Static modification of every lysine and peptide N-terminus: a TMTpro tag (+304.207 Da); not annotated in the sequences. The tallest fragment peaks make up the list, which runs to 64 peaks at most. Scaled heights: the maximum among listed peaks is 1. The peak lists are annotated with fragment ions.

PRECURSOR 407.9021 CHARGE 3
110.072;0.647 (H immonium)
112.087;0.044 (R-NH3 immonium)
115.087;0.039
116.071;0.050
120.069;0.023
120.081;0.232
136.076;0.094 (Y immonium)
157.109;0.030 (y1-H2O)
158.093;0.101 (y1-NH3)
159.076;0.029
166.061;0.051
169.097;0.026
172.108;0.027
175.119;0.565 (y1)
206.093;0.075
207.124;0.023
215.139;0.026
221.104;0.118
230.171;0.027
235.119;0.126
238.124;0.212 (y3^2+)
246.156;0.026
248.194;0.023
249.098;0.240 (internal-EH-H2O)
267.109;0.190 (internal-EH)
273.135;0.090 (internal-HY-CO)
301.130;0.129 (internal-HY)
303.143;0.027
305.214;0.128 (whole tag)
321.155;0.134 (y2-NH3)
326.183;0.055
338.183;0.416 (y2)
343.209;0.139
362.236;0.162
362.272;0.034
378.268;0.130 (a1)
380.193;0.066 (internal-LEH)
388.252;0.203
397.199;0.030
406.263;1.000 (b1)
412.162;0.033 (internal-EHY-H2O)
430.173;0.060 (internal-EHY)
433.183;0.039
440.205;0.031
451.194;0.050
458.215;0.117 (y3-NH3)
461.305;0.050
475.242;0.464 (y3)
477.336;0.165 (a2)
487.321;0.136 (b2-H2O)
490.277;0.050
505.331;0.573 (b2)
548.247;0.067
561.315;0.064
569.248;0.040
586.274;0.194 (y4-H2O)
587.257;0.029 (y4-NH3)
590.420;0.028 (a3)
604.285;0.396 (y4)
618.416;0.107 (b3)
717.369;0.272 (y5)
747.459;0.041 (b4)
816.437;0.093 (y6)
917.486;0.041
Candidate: TVLEHYR
Estimated confidence: confident, 99%
Modifications: only the fixed ones; Molecular formula: C49[13C]7H89N13[15N]2O15; Monoisotopic mass: 1220.6838 Da; Bond coverage: 6 of 6; Protein match: Myosin-binding protein C, cardiac-type (MYBPC3, Q14896); Protein's organism: Homo sapiens; Specificity: one end was not made by the enzyme; Order not fixed by the main ion series: none

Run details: Sample source (organism): Homo sapiens. For digestion, trypsin was used. Tandem mass spectra were obtained on Q Exactive HF-X. Where isotope peaks gave a fragment's charge, it was converted to its singly charged m/z.